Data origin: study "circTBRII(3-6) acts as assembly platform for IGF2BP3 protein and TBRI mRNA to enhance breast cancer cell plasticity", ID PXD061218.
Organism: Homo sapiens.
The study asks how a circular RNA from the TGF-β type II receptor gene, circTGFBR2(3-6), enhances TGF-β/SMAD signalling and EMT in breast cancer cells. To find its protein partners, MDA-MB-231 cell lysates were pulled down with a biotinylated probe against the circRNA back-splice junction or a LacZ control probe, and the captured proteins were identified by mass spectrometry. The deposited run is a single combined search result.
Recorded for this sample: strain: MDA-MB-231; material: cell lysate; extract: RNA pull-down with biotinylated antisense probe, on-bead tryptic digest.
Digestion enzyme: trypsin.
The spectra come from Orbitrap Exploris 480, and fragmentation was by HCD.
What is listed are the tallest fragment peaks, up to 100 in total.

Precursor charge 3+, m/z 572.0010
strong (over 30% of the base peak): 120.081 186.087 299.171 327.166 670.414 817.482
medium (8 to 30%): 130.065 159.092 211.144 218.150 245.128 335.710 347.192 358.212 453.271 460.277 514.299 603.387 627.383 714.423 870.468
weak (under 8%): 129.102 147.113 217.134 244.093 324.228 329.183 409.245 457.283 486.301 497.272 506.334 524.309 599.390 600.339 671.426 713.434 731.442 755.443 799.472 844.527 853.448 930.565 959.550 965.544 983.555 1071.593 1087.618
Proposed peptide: KTGNILQDLQPFLVK
Match confidence: very high, 99%
Modifications: none | Monoisotopic mass: 1712.9825 Da | Bonds covered: 9 of 14 | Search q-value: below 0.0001 | From protein: Bifunctional 3'-5' exonuclease/ATP-dependent helicase WRN (WRN, Q14191) | Measured neutral mass: 1712.981 Da | Stretches of unproven order: K1-G3, N4-I5, F12-V14
Fragment annotation:
imm. F 120.08
y5 603.39
b5 514.30
b8 870.47
internal-PFL 358.21
y12²⁺ 714.42
b6 627.38
y1 147.11
y1-H2O 129.10
y8 959.55
b5-NH3 497.27
internal-PFLV 457.28
a5 486.30
y6 731.44
y4 506.33
y7 844.53
b9 983.56
y9 1087.62
a6 599.39
b8-NH3 853.45
b7 755.44
b9-H2O 965.54